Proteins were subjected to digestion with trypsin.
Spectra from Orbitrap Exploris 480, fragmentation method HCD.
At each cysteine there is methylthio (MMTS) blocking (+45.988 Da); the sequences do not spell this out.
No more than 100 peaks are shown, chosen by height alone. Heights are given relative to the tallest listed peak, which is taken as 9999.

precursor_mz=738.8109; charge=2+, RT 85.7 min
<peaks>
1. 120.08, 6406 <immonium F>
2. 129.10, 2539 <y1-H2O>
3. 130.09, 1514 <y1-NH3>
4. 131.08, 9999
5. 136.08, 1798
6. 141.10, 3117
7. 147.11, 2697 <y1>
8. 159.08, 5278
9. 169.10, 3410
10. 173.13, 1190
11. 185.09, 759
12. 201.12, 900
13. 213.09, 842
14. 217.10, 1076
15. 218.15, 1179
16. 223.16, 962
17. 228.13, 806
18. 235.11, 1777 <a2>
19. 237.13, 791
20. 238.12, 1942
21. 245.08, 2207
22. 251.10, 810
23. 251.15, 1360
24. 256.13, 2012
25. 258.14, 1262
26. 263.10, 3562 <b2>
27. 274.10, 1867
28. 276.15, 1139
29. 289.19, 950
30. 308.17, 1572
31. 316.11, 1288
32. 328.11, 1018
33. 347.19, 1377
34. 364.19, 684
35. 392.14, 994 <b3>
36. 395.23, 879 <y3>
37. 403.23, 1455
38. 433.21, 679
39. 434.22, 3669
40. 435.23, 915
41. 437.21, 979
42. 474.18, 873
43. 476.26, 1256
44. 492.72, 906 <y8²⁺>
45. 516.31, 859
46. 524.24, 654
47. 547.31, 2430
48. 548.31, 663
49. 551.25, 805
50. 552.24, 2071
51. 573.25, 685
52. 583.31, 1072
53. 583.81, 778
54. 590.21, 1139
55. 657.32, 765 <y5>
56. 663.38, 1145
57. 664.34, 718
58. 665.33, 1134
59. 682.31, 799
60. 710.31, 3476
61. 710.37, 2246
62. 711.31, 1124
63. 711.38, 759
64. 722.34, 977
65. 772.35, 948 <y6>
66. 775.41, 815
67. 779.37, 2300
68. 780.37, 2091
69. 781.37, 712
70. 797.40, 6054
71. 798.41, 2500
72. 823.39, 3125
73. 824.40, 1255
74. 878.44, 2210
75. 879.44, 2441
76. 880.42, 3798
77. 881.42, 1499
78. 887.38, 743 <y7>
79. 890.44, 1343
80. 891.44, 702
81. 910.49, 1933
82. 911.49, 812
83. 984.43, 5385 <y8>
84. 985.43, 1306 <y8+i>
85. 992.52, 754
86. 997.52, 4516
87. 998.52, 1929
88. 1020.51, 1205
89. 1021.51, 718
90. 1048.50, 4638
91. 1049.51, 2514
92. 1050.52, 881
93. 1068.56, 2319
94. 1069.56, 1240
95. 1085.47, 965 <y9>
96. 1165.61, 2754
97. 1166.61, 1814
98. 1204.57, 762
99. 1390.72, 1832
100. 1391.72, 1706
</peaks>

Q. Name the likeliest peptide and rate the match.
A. FDETPDDFDTFK, confident
Another precursor seems to contribute: LGEHNIDVLEGNEQFINAAK (3+, m/z 737.70): y2 218.15, y3 289.19, y4 403.23, b4 437.21, y5 516.31, b5 551.25, y6 663.38, b6 664.34, b7 779.37, b8 878.44